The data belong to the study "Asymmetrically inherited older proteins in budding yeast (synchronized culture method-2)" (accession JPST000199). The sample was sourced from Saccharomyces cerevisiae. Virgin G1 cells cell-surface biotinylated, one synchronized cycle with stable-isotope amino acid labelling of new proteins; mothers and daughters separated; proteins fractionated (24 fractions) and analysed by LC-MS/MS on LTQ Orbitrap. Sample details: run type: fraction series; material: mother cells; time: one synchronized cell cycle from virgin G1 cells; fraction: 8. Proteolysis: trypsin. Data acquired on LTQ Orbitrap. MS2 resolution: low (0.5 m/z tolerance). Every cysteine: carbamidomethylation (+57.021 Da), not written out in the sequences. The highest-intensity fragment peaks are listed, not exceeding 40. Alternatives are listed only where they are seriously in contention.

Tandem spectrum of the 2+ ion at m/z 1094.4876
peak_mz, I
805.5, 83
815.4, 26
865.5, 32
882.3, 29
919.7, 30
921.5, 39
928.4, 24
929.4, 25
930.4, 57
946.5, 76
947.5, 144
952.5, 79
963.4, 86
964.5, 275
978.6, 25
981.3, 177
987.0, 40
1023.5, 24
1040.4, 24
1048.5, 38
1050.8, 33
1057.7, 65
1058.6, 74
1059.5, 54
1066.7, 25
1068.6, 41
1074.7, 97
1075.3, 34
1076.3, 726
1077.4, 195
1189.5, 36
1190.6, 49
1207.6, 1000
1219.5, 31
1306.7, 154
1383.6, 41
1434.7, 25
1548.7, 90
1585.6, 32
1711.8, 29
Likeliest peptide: NTNFYNQVPSAFSDNNNNK (99%)
Modified residues: none | Theoretical neutral mass: 2186.9617 Da | Precursor error: -0.5 ppm | Explained intensity: 56% | Bonds covered: 10 of 18 | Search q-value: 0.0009
Interpreted peaks: y7 at 805.5 | b7-NH3 at 865.5 | b7 at 882.3 | y8 at 952.5 | b8-H2O at 963.4 | b8-NH3 at 964.5 | b8 at 981.3 | y17(2+) at 987.0 | y9 at 1023.5 | y11-H2O at 1189.5 | y11-NH3 at 1190.6 | y11 at 1207.6 | b11-NH3 at 1219.5 | y12 at 1306.7 | b12 at 1383.6 | y13 at 1434.7 | y14 at 1548.7 | b14 at 1585.6 | y15 at 1711.8